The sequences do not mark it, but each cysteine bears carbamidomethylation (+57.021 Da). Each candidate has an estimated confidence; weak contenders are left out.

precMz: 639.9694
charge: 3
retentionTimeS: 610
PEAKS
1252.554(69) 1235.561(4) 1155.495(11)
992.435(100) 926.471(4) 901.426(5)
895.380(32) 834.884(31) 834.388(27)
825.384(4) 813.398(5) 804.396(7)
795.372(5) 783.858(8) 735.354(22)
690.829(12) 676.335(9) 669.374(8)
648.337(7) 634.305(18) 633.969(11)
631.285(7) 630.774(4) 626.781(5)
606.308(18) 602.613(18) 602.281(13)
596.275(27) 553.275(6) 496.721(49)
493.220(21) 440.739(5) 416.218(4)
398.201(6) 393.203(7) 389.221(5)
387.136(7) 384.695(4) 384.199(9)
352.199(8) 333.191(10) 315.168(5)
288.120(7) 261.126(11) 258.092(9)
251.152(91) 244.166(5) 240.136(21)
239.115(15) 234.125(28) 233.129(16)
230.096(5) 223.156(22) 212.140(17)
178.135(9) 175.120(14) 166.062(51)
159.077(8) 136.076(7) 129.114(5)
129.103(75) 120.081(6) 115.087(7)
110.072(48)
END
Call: IHTGEKPYPCEICGTR
Estimated confidence: almost certain
Elemental formula: C81H128N24O26S2
Calculated monoisotopic mass: 1916.8873 Da
Precursor error: -0.5 ppm
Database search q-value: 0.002
Protein: B-cell lymphoma 6 protein (BCL6, P41182)
Observed mass: 1916.886 Da
Cleavage: one end was not made by the enzyme
Residues whose order the peaks leave open: G4-E5, G14-T15
What each peak is:
m/z 992.435: y8
m/z 251.152: b2
m/z 1252.554: y10
m/z 496.721: y8++
m/z 110.072: immonium H
m/z 895.380: y7
m/z 834.884: y14++ isotope
m/z 834.388: y14++
m/z 223.156: a2
m/z 735.354: y6
m/z 493.220: y4
m/z 634.305: precursor-NH3+++
m/z 602.613: y15+++ isotope
m/z 606.308: y5
m/z 233.129: int(PY-CO)
m/z 239.115: int(HT)
m/z 175.120: y1
m/z 602.281: y15+++
m/z 690.829: y11++
m/z 1155.495: y9
m/z 261.126: int(PY)
m/z 633.969: precursor-H2O+++
m/z 333.191: y3
m/z 258.092: int(PC)
m/z 352.199: b3
m/z 783.858: y13++
m/z 159.077: int(TG)
m/z 136.076: immonium Y
m/z 387.136: int(PCE)
m/z 288.120: int(TGE)
m/z 389.221: int(KPY)
m/z 230.096: int(PC-CO)
m/z 129.114: immonium R
m/z 315.168: int(GEK)
m/z 626.781: y10++
m/z 416.218: int(TGEK)
m/z 926.471: b8
m/z 825.384: y14-H2O++

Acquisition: Source species: Homo sapiens. Sample conditions: material: BCL6 immunocomplex gel band; extract: BCL6 immunoprecipitation, in-gel trypsin digest; treatment: bait: BCL6. Cleaved with trypsin. Instrument: Orbitrap Fusion Lumos (fragmentation by HCD).